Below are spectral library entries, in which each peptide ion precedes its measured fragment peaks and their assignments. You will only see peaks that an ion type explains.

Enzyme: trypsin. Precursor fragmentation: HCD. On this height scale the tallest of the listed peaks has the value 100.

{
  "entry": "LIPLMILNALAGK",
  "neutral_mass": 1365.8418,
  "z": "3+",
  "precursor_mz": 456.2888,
  "ms2": [[104.053, 12, "M immonium"], [129.102, 17, "y1-H2O"], [130.086, 7, "y1-NH3"], [147.113, 17, "y1"], [157.134, 4, "int AL-CO"], [158.092, 4, "int NA-CO"], [183.149, 69, "int IP-CO"], [185.128, 6, "int AL"], [186.088, 7, "int NA"], [186.124, 6, "y2-H2O"], [199.181, 100, "a2"], [204.134, 35, "y2"], [211.144, 80, "int IP"], [217.137, 11, "int LM-CO"], [227.176, 18, "b2"], [228.134, 8, "int LN"], [245.132, 10, "int LM"], [256.165, 3, "int ALA"], [257.161, 2, "y3-H2O"], [275.171, 56, "y3"], [299.172, 23, "int LNA"], [324.229, 9, "b3"], [341.218, 6, "int ILN"], [342.185, 53, "int PLM"], [358.214, 5, "int LMI"], [370.209, 7, "int NALA"], [388.255, 24, "y4"], [412.255, 8, "int ILNA"], [437.312, 5, "b4"], [459.293, 18, "y5"], [540.358, 8, "a5"], [556.308, 7, "y6-NH3"], [568.354, 19, "b5"], [573.336, 35, "y6"], [653.442, 3, "a6"], [669.391, 3, "y7-NH3"], [681.437, 4, "b6"], [682.395, 6, "int PLMILN"], [686.421, 22, "y7"], [799.505, 10, "y8"], [930.546, 20, "y9"], [1043.625, 5, "y10"]]
}
Match confidence: 99%

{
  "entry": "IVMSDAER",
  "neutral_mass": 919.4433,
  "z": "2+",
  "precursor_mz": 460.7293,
  "ms2": [[104.053, 9, "M immonium"], [112.087, 3, "R-NH3 immonium"], [157.108, 2, "y1-H2O"], [158.093, 8, "y1-NH3"], [173.093, 1, "int AE-CO"], [175.119, 35, "y1"], [185.165, 69, "a2"], [191.086, 1, "int MS-CO"], [201.087, 2, "int AE"], [213.160, 23, "b2"], [219.080, 2, "int MS"], [274.104, 2, "int SDA"], [287.136, 3, "y2-NH3"], [304.161, 1, "y2"], [334.108, 4, "int MSD"], [358.173, 3, "y3-NH3"], [375.199, 26, "y3"], [403.144, 2, "int SDAE"], [405.143, 2, "int MSDA"], [473.201, 2, "y4-NH3"], [490.226, 8, "y4"], [560.232, 1, "y5-NH3"], [577.258, 31, "y5"], [690.288, 5, "y6-H2O"], [691.275, 4, "y6-NH3"], [708.298, 100, "y6"], [807.367, 27, "y7"]]
}
Match confidence: 99%